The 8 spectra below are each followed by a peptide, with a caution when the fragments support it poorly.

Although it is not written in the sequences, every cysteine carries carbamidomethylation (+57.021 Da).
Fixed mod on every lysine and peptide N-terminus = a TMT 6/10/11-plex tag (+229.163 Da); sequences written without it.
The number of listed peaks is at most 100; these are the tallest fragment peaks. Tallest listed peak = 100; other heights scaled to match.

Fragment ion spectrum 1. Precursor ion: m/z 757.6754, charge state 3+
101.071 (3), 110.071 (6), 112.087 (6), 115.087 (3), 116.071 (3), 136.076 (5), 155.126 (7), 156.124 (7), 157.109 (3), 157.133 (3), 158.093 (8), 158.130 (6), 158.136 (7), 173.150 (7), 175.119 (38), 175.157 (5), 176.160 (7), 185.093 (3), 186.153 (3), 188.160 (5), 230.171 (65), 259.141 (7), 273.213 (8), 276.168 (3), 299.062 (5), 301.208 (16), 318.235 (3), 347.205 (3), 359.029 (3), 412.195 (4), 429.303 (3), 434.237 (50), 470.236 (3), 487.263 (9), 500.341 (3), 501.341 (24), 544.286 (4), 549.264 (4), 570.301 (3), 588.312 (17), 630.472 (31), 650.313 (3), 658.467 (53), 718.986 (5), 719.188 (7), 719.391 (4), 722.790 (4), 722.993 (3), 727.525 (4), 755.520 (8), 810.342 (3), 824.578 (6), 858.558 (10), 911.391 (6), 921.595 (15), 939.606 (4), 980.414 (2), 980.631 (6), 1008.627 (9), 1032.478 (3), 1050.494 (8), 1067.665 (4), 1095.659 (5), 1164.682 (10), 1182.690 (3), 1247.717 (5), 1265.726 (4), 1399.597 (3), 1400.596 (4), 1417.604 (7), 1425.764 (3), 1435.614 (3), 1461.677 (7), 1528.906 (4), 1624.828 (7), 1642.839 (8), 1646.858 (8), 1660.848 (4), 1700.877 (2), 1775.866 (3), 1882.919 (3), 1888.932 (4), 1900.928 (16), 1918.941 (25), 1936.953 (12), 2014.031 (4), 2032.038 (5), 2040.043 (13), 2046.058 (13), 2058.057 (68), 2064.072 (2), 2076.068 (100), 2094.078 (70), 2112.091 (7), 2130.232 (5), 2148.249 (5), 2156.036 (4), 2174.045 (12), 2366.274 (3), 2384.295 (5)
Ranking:
1. AKPPSSS[Phospho]S[Phospho]TCTDSATR (confidence 0.45)
2. AKPPSS[Phospho]SS[Phospho]TCTDSATR (confidence 0.20)
3. AKPPSS[Phospho]S[Phospho]STCTDSATR (confidence 0.15)
4. AKPPSSS[Phospho]ST[Phospho]CTDSATR (confidence 0.05)
Protein: Dysbindin (DTNBP1, Q96EV8)
Organism: Homo sapiens
Observed mass: 2270.004 Da
Marked peaks (top candidate):
230.17 cleaved tag
658.47 b2
434.24 y4
175.12 y1
630.47 a2
588.31 b7-H2O++
301.21 b1
921.60 b5-H2O
1008.63 b6-H2O
273.21 a1
755.52 b3
158.09 y1-NH3
259.14 y2-NH3
1461.68 b9
112.09 R-NH3 immonium
911.39 y8
1095.66 b7-H3PO4
939.61 b5
727.53 a3
549.26 y5
276.17 y2
650.31 y6
810.34 y7
347.21 y3
157.11 y1-H2O
980.41 y9-H3PO4

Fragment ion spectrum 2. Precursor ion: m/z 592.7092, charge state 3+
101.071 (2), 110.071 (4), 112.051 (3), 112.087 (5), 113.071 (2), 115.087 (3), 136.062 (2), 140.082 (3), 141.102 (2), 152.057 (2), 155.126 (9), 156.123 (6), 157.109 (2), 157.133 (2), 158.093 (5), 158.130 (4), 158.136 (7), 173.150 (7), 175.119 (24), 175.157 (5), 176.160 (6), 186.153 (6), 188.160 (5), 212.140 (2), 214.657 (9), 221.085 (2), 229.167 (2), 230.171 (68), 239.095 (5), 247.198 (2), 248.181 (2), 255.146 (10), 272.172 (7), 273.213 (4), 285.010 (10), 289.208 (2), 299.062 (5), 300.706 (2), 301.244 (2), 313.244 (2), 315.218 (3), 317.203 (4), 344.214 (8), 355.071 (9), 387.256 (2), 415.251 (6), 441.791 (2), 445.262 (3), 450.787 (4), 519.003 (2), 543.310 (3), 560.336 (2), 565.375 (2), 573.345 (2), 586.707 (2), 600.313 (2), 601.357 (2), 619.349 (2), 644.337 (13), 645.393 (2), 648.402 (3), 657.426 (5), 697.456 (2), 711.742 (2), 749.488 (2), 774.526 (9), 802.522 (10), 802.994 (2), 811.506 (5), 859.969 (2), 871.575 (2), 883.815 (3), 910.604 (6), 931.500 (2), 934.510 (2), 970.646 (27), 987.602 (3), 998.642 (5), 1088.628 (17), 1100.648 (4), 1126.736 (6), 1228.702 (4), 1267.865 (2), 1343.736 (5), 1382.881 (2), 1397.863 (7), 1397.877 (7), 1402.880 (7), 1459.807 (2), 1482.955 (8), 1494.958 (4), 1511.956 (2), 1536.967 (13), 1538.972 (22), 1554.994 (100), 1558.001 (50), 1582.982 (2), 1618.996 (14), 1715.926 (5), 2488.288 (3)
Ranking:
1. SQKPVM[Oxidation]VKR (confidence 0.90)
Precursor mass error: -0.1 ppm
Protein: Large ribosomal subunit protein eL28 (RPL28, P46779)
Organism: Homo sapiens
Observed mass: 1775.106 Da
Marked peaks:
230.17 cleaved tag
970.65 a5
175.12 y1
802.52 b3
774.53 a3
910.60 y6-CH4SO
112.09 R-NH3 immonium
998.64 b5
158.09 y1-NH3
317.20 b1
445.26 b2
101.07 Q immonium
1267.87 y7-CH4SO
586.71 parent-H2O+++
573.35 b6++
289.21 a1
157.11 y1-H2O

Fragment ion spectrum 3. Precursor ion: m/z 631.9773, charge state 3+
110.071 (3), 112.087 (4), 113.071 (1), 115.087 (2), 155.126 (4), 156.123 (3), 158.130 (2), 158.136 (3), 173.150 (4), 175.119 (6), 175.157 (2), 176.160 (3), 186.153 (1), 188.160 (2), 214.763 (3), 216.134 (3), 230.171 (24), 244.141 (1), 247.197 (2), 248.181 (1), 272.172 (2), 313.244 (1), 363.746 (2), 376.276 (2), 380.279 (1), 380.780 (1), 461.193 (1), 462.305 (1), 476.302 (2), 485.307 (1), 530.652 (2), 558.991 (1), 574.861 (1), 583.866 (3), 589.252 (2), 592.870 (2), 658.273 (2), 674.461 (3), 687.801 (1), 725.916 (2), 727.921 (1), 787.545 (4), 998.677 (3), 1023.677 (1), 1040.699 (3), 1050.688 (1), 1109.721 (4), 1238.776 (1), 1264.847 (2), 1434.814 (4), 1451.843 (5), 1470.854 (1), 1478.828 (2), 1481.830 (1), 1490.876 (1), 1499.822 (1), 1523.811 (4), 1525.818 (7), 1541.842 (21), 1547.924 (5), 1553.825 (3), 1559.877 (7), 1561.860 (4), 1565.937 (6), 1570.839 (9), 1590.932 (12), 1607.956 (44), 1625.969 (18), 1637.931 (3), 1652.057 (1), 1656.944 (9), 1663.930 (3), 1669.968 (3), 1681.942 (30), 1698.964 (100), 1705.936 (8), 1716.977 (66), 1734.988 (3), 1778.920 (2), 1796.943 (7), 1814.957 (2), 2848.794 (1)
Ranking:
1. SKIPRS[Phospho]QGCS[Phospho]R (confidence 0.90)
Precursor mass error: +0.1 ppm
Observed mass: 1892.910 Da
Marked peaks:
230.17 cleaved tag
175.12 y1
787.55 b3
112.09 R-NH3 immonium
1109.72 b6-H3PO4
1040.70 b5
674.46 b2
589.25 y5-H3PO4
461.19 y4-H3PO4
1023.68 b5-NH3
244.14 y2-H3PO4
727.92 b9-H3PO4++

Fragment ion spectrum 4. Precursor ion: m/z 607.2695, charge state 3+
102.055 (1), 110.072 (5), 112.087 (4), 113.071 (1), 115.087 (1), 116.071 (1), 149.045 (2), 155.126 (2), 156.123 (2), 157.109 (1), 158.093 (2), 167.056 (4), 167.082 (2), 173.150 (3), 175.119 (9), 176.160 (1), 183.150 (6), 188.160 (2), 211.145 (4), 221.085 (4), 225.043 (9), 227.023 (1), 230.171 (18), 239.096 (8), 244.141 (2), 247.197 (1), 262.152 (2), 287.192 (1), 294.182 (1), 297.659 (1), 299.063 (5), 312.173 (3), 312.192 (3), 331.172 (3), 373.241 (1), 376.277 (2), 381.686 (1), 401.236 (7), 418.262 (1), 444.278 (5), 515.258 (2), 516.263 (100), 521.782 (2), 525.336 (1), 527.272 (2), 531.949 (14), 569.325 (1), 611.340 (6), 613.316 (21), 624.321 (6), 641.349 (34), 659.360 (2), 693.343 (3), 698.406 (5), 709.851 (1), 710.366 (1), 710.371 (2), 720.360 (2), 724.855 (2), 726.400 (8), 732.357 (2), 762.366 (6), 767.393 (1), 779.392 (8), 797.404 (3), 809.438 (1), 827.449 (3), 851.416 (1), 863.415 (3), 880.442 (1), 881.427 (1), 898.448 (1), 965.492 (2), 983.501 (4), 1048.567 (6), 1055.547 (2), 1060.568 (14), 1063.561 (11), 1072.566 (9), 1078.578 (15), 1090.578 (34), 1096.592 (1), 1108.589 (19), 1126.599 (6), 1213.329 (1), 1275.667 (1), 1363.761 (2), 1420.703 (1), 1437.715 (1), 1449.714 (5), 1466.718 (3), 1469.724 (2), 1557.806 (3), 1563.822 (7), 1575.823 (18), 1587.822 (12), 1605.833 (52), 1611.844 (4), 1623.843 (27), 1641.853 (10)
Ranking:
1. GNDPLTSS[Phospho]PGRS[Phospho]SR (confidence 0.60)
2. GNDPLTSS[Phospho]PGRSS[Phospho]R (confidence 0.20)
3. GNDPLTS[Phospho]SPGRS[Phospho]SR (confidence 0.10)
Protein: DNA replication licensing factor MCM2 (MCM2, P49736)
Organism: Homo sapiens
Observed mass: 1818.787 Da
Marked peaks (top candidate):
516.26 b3
641.35 y6-H3PO4
613.32 b4
230.17 cleaved tag
175.12 y1
726.40 b5
401.24 b2
698.41 a5
112.09 R-NH3 immonium
983.50 b8-H3PO4
827.45 b6
312.19 internal PLT
331.17 y3-H3PO4
244.14 y2-H2O
262.15 y2
158.09 y1-NH3
809.44 b6-H2O
373.24 a2
157.11 y1-H2O
287.19 b1
294.18 internal PLT-H2O

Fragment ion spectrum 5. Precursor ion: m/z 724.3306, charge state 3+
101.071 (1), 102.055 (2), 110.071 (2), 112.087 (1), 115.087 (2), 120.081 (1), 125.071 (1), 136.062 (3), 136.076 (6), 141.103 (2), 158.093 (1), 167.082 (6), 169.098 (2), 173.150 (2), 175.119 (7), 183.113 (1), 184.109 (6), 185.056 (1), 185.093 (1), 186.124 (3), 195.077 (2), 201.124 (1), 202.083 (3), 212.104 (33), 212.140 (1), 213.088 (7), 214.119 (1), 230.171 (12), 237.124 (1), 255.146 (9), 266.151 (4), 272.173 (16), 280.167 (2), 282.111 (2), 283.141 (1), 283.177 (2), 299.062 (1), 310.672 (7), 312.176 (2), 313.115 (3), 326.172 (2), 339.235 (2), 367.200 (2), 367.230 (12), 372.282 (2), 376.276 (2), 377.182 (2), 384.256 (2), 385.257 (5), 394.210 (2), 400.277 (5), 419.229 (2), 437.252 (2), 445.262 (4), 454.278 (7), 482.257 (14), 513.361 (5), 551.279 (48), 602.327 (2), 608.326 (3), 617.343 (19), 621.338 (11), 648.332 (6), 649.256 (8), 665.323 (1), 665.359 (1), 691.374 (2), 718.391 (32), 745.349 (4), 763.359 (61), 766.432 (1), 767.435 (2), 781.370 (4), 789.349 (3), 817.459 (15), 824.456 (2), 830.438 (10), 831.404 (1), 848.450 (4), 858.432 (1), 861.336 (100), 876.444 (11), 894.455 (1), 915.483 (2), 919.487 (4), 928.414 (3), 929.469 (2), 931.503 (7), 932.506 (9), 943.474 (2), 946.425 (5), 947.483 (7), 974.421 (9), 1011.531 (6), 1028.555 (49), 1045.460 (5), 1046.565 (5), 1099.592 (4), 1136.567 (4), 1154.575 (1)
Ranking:
1. HDS[Phospho]PDLAPNVTYS[Phospho]LPR (confidence 0.98)
Precursor mass error: -0.0 ppm
Protein: BUD13 homolog (BUD13, Q9BRD0)
Organism: Homo sapiens
Observed mass: 2169.970 Da
Marked peaks:
861.34 b5
763.36 b5-H3PO4
1028.56 y9-H3PO4
551.28 b3-H3PO4
212.10 internal PN
718.39 y6-H3PO4
617.34 y5-H3PO4
272.17 y2
817.46 y7-H3PO4
482.26 b2
367.23 b1
230.17 cleaved tag
876.44 b6-H3PO4
974.42 b6
255.15 y2-NH3
649.26 b3
213.09 internal PD
175.12 y1
931.50 y8-H3PO4
947.48 b7-H3PO4
454.28 y4-H3PO4
136.08 Y immonium
184.11 internal PN-CO
648.33 b4-H3PO4
385.26 y3
1045.46 b7
946.43 a6
1099.59 y10-H3PO4
186.12 internal NV-CO
339.24 a1
141.10 internal AP-CO
169.10 internal AP
110.07 H immonium
326.17 internal PDL
214.12 internal NV
112.09 R-NH3 immonium
201.12 internal VT
185.09 internal PD-CO
283.14 internal APN
183.11 internal VT-H2O
158.09 y1-NH3

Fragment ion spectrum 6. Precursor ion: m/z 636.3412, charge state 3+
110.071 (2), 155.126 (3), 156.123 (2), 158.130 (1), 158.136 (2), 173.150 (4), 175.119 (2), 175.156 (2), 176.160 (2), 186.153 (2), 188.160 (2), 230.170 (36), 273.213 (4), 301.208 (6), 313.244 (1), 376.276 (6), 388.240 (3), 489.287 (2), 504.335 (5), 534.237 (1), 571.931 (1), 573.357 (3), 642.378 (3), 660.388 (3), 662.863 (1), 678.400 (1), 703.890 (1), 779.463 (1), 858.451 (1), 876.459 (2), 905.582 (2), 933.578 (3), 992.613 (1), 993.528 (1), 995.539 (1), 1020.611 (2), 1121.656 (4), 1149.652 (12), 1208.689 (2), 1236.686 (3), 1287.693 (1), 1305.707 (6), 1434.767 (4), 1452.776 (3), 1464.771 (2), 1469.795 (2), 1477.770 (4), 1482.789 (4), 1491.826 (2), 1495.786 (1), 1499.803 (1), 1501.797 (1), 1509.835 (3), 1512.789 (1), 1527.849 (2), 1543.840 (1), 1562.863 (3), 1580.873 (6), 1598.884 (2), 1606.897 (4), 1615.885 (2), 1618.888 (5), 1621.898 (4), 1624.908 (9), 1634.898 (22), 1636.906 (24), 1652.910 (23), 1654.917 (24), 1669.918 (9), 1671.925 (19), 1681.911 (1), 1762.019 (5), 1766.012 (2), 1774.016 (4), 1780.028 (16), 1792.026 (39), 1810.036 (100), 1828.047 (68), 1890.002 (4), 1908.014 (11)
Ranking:
1. ASTSKSESS[Phospho]QK (confidence 0.85)
2. something else (confidence 0.15)
Precursor mass error: +0.0 ppm
Protein: Small ribosomal subunit protein eS6 (RPS6, P62753)
Organism: Homo sapiens
Observed mass: 1906.002 Da
Marked peaks:
230.17 cleaved tag
1149.65 b7
376.28 y1
301.21 b1
1305.71 b9-H3PO4
504.34 y2
1121.66 a7
273.21 a1
660.39 y4-H3PO4
933.58 b5
573.36 y3-H3PO4
388.24 b2
1236.69 b8
1020.61 b6
905.58 a5
876.46 y6-H3PO4
1208.69 a8
489.29 b3
992.61 a6

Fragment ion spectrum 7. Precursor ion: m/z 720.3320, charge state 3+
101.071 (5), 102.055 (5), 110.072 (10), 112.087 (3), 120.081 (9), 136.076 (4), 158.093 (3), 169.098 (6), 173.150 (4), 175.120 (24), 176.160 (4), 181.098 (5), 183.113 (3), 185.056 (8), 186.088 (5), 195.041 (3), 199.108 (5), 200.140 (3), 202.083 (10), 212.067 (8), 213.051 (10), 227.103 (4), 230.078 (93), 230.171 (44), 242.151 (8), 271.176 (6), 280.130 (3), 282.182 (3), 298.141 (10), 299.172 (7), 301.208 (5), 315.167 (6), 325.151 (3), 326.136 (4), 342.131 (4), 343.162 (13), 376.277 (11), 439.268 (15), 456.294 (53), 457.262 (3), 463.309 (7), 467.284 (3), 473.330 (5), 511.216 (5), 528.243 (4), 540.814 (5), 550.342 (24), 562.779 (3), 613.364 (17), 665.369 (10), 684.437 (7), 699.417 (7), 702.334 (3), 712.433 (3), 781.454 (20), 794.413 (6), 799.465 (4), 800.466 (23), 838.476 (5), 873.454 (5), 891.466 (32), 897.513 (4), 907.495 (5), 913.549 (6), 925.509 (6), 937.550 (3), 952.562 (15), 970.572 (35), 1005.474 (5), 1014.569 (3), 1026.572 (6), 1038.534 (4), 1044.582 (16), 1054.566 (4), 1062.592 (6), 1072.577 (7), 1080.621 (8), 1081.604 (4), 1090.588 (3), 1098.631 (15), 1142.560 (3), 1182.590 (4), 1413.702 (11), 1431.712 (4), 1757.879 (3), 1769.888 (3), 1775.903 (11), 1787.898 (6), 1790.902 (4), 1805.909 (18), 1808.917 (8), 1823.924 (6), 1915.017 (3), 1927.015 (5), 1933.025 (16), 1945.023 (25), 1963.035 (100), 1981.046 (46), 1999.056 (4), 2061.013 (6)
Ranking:
1. ASS[Phospho]RVSGS[Phospho]FPEDSSK (confidence 0.30)
2. AS[Phospho]SRVSGS[Phospho]FPEDSSK (confidence 0.30)
3. ASS[Phospho]RVS[Phospho]GSFPEDSSK (confidence 0.10)
4. AS[Phospho]SRVS[Phospho]GSFPEDSSK (confidence 0.10)
5. something else (confidence 0.20)
Observed mass: 2157.974 Da
Marked peaks (top candidate):
230.17 cleaved tag
891.47 y6
550.34 y3
613.36 b4-H3PO4
376.28 y1
665.37 y4
120.08 F immonium
463.31 y2
794.41 y5
301.21 b1
873.45 y6-H2O
102.06 E immonium
799.47 b6-H3PO4
1038.53 y7
457.26 b3-H3PO4
112.09 R-NH3 immonium
712.43 b5-H3PO4

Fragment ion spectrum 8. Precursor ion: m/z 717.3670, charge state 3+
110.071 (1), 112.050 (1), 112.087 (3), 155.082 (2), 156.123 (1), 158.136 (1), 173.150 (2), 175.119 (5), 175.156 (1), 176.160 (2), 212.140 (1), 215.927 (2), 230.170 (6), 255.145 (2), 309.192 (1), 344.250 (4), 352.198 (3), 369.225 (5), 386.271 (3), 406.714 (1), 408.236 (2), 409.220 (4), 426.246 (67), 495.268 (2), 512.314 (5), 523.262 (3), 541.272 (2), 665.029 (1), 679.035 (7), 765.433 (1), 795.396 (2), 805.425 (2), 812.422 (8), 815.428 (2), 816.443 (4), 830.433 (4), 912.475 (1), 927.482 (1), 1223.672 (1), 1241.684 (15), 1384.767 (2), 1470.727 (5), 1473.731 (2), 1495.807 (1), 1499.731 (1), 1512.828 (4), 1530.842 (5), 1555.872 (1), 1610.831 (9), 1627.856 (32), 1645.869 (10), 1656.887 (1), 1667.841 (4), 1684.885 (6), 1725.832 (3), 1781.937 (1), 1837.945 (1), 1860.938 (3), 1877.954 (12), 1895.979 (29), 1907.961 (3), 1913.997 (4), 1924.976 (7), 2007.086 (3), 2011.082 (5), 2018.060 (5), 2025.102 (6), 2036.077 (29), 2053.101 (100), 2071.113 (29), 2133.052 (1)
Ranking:
1. RGS[Phospho]QGDSKQQNGPPR (confidence 0.95)
Precursor mass error: -0.2 ppm
Protein: PDZ and LIM domain protein 5 (PDLIM5, Q96HC4)
Organism: Homo sapiens
Observed mass: 2149.079 Da
Marked peaks:
426.25 y4
812.42 b6-H3PO4
230.17 cleaved tag
512.31 b3-H3PO4
175.12 y1
369.23 y3
409.22 y4-NH3
1512.83 b10-H3PO4
386.27 b1
352.20 y3-NH3
523.26 y5-NH3
112.09 R-NH3 immonium
1384.77 b9-H3PO4
255.15 y2-NH3
408.24 y4-H2O
406.71 b6-H3PO4++
1223.67 y9-NH3

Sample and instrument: The sample comes from Homo sapiens. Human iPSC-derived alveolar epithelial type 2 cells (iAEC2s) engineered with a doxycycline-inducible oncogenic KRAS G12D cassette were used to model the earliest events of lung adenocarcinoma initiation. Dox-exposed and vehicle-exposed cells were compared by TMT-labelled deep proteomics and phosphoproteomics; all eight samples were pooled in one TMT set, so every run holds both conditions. Enzyme used for proteolysis: trypsin. The measurements were made on Q Exactive HF-X. Peaks come from MaxQuant's processed lists, in which most multiply charged fragments are given as 1+.